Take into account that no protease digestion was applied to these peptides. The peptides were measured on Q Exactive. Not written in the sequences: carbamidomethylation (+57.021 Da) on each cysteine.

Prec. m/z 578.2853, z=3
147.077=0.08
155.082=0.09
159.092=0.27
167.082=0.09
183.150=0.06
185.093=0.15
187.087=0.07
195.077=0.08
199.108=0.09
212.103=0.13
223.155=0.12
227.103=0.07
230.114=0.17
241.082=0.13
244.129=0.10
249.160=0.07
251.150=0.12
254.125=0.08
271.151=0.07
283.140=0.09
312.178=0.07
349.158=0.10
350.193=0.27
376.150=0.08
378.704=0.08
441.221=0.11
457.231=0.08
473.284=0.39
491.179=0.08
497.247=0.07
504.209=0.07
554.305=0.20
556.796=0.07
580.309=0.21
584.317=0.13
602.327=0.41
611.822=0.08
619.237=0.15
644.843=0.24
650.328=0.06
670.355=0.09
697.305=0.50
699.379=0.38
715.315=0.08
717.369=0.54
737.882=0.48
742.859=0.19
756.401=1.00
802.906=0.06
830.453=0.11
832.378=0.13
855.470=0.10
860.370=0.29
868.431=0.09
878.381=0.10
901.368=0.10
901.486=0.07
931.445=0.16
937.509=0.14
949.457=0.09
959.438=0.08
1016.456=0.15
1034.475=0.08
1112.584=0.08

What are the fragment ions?
147.077 (y1 +Q); 473.284 (y4 +GRL); 602.327 (y5 +E); 699.379 (y6 +P); 350.193 (y6++); 756.401 (y7 +G); 378.704 (y7++); 855.470 (y8 +V); 644.843 (y11++ +NRY); 737.882 (y12++ +W); 715.315 (b5); 878.381 (b6 +Y); 1034.475 (b8 +VG); 584.317 (y5-H2O); 241.082 (b2-H2O); 697.305 (b5-H2O); 349.158 (b5-H2O++); 860.370 (b6-H2O); 959.438 (b7-H2O); 1016.456 (b8-H2O); 155.082 (internal GP); 199.108 (internal PE-CO); 227.103 (internal PE); 271.151 (internal NR); 457.231 (internal WNR); 159.092 (immonium W)

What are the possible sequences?
EEWNRYVGPEGRLQ (confidence 0.99)

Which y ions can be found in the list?
y1, y4, y5, y6, y7, y8, y11 and y12.

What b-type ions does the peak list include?
b5, b6 and b8.

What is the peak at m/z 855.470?
m/z 855.470, ion y8, the last 8 residues (VGPEGRLQ), charge 1+.